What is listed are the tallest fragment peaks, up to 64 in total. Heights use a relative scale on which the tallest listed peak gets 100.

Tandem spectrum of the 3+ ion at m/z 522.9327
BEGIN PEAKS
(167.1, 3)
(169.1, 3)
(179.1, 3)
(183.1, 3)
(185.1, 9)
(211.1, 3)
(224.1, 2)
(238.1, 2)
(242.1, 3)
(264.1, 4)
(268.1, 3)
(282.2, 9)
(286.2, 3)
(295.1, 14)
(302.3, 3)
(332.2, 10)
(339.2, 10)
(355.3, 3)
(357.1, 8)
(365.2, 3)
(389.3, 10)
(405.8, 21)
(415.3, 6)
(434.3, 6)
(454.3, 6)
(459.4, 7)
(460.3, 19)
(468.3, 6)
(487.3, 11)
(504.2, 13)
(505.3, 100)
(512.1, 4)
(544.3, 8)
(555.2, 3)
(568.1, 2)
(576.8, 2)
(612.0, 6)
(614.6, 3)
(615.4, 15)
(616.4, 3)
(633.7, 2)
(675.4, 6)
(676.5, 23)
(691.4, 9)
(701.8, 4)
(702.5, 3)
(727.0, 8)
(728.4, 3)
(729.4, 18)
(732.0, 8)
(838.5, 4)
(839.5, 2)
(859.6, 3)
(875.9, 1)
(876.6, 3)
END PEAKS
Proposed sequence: YNHYLFNAELFK[+8.0142]
Certainty: 0.99
Mass error: +0.3 ppm
Intensity explained: 16%
Backbone bonds with an ion: 6 of 11
Source protein: D-lactate dehydrogenase (NWMN_2459, A0A0H3KAJ0)
Protein positions: 213-224
Explained peaks: y2+ at 302.3, y6++ at 365.2, y4+ at 544.3, y5+ at 615.4, y5+ M+1 at 616.4, b5+ at 691.4, y11++ at 702.5, y6+ at 729.4, b6+ at 838.5, b6+ M+1 at 839.5, y7+ at 876.6

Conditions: The material is from Staphylococcus aureus subsp. aureus str. Newman. Sample details: strain: Newman; material: cells; medium: chemically defined medium without methionine; treatment: methionine addition after methionine deprivation; dose: 10 mM methionine. Digestion protease: trypsin. Expect fragment mass errors of up to 0.5 m/z.